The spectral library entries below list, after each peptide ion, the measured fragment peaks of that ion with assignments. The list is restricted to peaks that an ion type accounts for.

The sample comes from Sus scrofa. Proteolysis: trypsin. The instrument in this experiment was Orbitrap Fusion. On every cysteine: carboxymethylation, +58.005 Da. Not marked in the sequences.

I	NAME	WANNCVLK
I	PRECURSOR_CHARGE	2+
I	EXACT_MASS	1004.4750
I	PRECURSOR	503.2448
* 129.1019 / 896 [y1-H2O]
* 130.0860 / 343 [y1-NH3]
* 147.1124 / 738 [y1]
* 159.0914 / 928 [Imm-W]
* 230.1285 / 317 [a2]
* 242.1871 / 164 [y2-H2O]
* 258.1253 / 201 [b2]
* 260.1974 / 305 [y2]
* 494.7329 / 583 [precursor-NH3 2+]
* 520.2748 / 146 [y4]
* 634.3203 / 228 [y5]
* 748.3655 / 831 [y6]
* 819.4036 / 1000 [y7]
Confidence in the match: 99%

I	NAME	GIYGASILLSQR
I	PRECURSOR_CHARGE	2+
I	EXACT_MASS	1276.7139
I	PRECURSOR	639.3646
* 136.0770 / 892 [Imm-Y]
* 143.1194 / 394 [a2]
* 171.1146 / 113 [b2]
* 173.1302 / 270 [internal SI-CO]
* 175.1207 / 323 [y1]
* 199.1824 / 101 [internal IL-CO]
* 201.1258 / 205 [internal SI]
* 216.1002 / 81 [internal SQ]
* 221.0941 / 244 [internal YG]
* 227.1781 / 60 [internal IL]
* 292.1342 / 89 [internal YGA]
* 334.1812 / 61 [b3]
* 373.1902 / 96 [b4-H2O]
* 390.2145 / 360 [y3]
* 391.2065 / 59 [b4]
* 434.2454 / 148 [a5]
* 462.2415 / 65 [b5]
* 503.3011 / 445 [y4]
* 531.2676 / 72 [b6-H2O]
* 616.3869 / 653 [y5]
* 729.4720 / 323 [y6]
* 816.5057 / 899 [y7]
* 887.5394 / 365 [y8]
* 944.5652 / 1000 [y9]
* 1107.6304 / 411 [y10]
Confidence in the match: 99%

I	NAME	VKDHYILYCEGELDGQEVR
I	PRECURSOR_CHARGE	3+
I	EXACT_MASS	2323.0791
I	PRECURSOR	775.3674
* 175.1182 / 105 [y1]
* 274.1867 / 81 [y2]
* 507.7675 / 65 [b8-H2O 2+]
* 516.7797 / 69 [b8 2+]
* 588.3100 / 458 [y5]
* 643.3214 / 80 [b5]
* 685.3303 / 61 [y6-H2O]
* 690.3263 / 63 [b11 2+]
* 703.3387 / 1000 [y6]
* 754.8411 / 126 [b12 2+]
* 756.4022 / 149 [b6]
* 816.4232 / 691 [y7]
* 869.4877 / 205 [b7]
* 945.4656 / 123 [y8]
* 1002.4834 / 433 [y9]
* 1032.5500 / 177 [b8]
* 1131.5269 / 180 [y10]
* 1193.5690 / 63 [b9]
* 1292.5460 / 132 [y11]
* 1508.6730 / 72 [b12]
Confidence in the match: 99%